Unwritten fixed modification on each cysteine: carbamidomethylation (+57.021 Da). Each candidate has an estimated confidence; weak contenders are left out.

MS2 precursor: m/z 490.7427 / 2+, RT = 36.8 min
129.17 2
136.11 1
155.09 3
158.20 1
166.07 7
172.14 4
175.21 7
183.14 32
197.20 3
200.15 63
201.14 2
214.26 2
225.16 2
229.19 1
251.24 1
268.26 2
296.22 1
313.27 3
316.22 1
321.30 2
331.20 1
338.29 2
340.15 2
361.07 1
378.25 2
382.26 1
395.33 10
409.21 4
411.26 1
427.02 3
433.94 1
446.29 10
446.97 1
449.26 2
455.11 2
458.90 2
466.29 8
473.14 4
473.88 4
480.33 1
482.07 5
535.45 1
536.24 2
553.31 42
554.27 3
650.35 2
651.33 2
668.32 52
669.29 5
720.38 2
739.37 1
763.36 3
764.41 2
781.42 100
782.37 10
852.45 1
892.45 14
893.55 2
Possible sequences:
  AQLDSAGYR [0.99]
Monoisotopic mass: 979.4723 Da
Precursor error: -1.5 ppm
Cleavages seen: 6 of 8
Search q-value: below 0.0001
Precursor neutral mass: 979.471 Da
Residues the ladder does not order: A1-Q2, G7-Y8
Matched peaks:
| m/z | ion |
|---|---|
| 172.14 | a(2) |
| 175.21 | y(1) |
| 183.14 | b(2)-NH3 |
| 200.15 | b(2) |
| 313.27 | b(3) |
| 378.25 | y(3)-NH3 |
| 395.33 | y(3) |
| 446.29 | y(8)-H2O++ |
| 449.26 | y(4)-NH3 |
| 466.29 | y(4) |
| 553.31 | y(5) |
| 554.27 | y(5) isotope |
| 668.32 | y(6) |
| 669.29 | y(6) isotope |
| 763.36 | y(7)-H2O |
| 781.42 | y(7) |
| 782.37 | y(7) isotope |
| 892.45 | y(8)-NH3 |
| 893.55 | y(8)-NH3 isotope |

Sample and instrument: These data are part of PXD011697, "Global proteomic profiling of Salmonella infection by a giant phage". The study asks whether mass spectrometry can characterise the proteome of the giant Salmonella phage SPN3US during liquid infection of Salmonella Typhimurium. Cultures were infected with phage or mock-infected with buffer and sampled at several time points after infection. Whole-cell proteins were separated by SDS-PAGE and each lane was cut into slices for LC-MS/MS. Recorded for this sample: organism: Salmonella enterica serovar Typhimurium; material: cells; medium: M9CA medium with glucose. Protein cleavage by trypsin. These spectra were measured on Orbitrap Fusion Lumos. The fragment scans are low resolution (about ±0.5 m/z).